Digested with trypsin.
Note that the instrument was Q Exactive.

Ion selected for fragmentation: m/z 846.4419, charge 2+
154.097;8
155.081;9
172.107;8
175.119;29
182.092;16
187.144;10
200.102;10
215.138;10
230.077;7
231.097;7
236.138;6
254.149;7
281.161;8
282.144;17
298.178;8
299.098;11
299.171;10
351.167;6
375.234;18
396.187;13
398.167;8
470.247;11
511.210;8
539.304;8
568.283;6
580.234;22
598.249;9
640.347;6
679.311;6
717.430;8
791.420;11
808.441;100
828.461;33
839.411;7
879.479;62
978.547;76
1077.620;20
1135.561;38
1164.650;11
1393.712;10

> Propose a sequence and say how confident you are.
QAVDNSVVAPAGIGHTR
ID confidence: 99%
Alternative assignments: none in contention

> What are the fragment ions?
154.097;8 unassigned
155.081;9 unassigned
172.107;8 a2
175.119;29 y1
182.092;16 b2-18
187.144;10 unassigned
200.102;10 b2
215.138;10 unassigned
230.077;7 internal DN
231.097;7 unassigned
236.138;6 unassigned
254.149;7 unassigned
281.161;8 b3-18
282.144;17 b3-17
298.178;8 unassigned
299.098;11 unassigned
299.171;10 b3
351.167;6 unassigned
375.234;18 unassigned
396.187;13 b4-18
398.167;8 unassigned
470.247;11 y4
511.210;8 b5-17
539.304;8 y11^2+
568.283;6 unassigned
580.234;22 unassigned
598.249;9 b6-17
640.347;6 y6
679.311;6 unassigned
717.430;8 unassigned
791.420;11 y8-17
808.441;100 y8
828.461;33 unassigned
839.411;7 unassigned
879.479;62 y9
978.547;76 y10
1077.620;20 y11
1135.561;38 unassigned
1164.650;11 y12
1393.712;10 y14

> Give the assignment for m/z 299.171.
mz=299.171; ion=b3; description=the first 3 residues (QAV), charge 1+

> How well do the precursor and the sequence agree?
The error is -3.4 ppm, given a calculated m/z of 846.4448.

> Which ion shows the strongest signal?
Peak m/z 808.441 -> y8: the last 8 residues (PAGIGHTR), charge 1+.